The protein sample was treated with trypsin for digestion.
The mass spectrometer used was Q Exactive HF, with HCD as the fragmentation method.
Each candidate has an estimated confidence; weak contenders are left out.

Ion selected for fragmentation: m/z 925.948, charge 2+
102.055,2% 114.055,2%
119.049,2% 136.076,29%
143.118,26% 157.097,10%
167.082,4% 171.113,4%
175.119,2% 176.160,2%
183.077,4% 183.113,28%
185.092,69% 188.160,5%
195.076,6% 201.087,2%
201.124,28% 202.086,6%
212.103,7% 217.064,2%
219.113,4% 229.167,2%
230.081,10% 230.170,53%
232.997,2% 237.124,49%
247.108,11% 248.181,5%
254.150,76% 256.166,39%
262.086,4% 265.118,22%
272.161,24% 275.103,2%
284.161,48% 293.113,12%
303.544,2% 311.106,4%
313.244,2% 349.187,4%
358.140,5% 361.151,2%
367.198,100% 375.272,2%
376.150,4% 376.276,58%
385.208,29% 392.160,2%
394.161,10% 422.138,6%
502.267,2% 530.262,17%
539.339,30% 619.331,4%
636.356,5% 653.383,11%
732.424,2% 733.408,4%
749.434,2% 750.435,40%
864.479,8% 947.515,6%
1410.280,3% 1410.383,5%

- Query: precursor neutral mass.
  It is 1849.881 Da, since (m/z − 1.00728) × 2 gives that value.

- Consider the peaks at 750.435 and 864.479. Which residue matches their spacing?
  They sit 114.044 apart, and that matches asparagine (N) (residue mass 114.043).

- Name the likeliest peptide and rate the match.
  (+42.01)-AAVTYEYM(+15.99)NPNYK(+229.16) (99%)

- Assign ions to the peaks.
  b4-H2O (367.198); int AVT-H2O (254.150); b2 (185.092); y1 (376.276); whole tag (230.170); int TY-CO (237.124); b3 (284.161); y4 (750.435); a3 (256.166); y2 (539.339); Y immonium (136.076); b4 (385.208); int VT-H2O (183.113); int VT (201.124); int AV-CO (143.118); int AVT (272.161); int TY (265.118); b5-H2O (530.262); int YE (293.113); y3 (653.383); int TY-H2O (247.108); a2 (157.097); int TYE (394.161); y5 (864.479); int NP (212.103); y6-CH4SO (947.515); y3-NH3 (636.356); y4-NH3 (733.408); int YM(+15.99) (311.106); int AV (171.113); int TYE-H2O (376.150); int M(+15.99)N (262.086); b2-H2O (167.082); y4-H2O (732.424); b1 (114.055); int YE-H2O (275.103); E immonium (102.055)

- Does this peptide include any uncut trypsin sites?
  Missed sites: 0.

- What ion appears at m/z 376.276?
  m/z 376.276 is y1: the last residue (K), charge 1+.

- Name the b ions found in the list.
  b1, b2, b3 and b4.

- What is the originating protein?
  Uncharacterized protein (EHUX00137_LOCUS42486, R1C5H6), residues 2 to 14; the same sequence is also encoded elsewhere (other genes: 1).